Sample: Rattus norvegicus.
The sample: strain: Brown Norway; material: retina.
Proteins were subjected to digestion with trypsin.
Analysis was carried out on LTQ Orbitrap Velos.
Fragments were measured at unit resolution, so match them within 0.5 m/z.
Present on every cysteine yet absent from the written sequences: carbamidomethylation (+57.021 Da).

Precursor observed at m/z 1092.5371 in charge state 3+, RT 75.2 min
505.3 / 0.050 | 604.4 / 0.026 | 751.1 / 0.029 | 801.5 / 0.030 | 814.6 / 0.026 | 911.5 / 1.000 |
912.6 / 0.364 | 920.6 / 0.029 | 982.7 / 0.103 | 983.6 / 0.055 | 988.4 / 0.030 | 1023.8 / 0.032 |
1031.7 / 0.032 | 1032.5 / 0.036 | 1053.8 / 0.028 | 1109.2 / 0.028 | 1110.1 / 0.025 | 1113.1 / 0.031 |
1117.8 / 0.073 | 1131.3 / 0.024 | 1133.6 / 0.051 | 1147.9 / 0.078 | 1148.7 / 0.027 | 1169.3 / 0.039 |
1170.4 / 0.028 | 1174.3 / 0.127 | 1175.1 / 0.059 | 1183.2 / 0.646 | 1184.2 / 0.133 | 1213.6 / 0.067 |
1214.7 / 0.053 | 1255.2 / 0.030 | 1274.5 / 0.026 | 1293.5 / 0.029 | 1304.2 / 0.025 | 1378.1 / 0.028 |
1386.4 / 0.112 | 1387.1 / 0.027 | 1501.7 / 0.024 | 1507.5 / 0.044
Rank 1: FGENHAIMGVAFTWVM[Oxidation]ALACAAPPLVGWSR
P(correct): 0.80
Alternatives: FGENHAIM[Oxidation]GVAFTWVMALACAAPPLVGWSR, 0.10
These differ only in where the modification sits.
Protein match: Rhodopsin (Rho, P51489); Protein positions: 148-177; Neutral mass: 3274.589 Da
Peaks accounted for (best match): 505.3 [y4], 604.4 [y5], 814.6 [y7], 911.5 [y8], 912.6 [y8 isotope], 982.7 [y9], 983.6 [y9 isotope], 1053.8 [y10], 1174.3 [b22-H2O^2+], 1183.2 [b22^2+], 1213.6 [y11], 1214.7 [y11 isotope], 1274.5 [b12], 1386.4 [b26^2+]